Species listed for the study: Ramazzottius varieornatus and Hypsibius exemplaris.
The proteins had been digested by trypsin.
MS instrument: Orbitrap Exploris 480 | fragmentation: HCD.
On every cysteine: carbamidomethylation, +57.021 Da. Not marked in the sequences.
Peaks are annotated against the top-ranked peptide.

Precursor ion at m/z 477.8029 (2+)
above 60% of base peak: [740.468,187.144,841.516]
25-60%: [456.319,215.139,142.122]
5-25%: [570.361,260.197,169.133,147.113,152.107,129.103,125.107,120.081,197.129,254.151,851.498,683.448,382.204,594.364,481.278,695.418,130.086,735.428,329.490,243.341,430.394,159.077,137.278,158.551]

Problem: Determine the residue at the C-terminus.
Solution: Residue: lysine (K).

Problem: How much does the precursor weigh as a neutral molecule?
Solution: Evaluating 2 × (m/z − 1.00728) gives 953.591 Da.

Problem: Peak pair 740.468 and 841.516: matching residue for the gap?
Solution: With a residue mass of 101.048, threonine (T) matches the gap of 101.048.

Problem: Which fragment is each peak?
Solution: y(1)-H2O (129.103) | y(1)-NH3 (130.086) | y(1) (147.113) | int(TG) (159.077) | a(2) (187.144) | b(2)-H2O (197.129) | b(2) (215.139) | b(3)-H2O (254.151) | y(2) (260.197) | y(4) (456.319) | b(5)-H2O (481.278) | y(5) (570.361) | y(6) (683.448) | b(7) (695.418) | y(7) (740.468) | y(8) (841.516)

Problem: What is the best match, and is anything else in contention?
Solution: LTGLNPVLK (confidence 0.99)

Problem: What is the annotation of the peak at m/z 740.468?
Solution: Identity of m/z 740.468: y(7) - the last 7 residues (GLNPVLK), charge 1+.

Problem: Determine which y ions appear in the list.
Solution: y1, y2, y4, y5, y6, y7 and y8.

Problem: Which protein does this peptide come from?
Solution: Paraoxonase (RvY_05702, A0A1D1UYY3, Ramazzottius varieornatus), residues 357 to 365.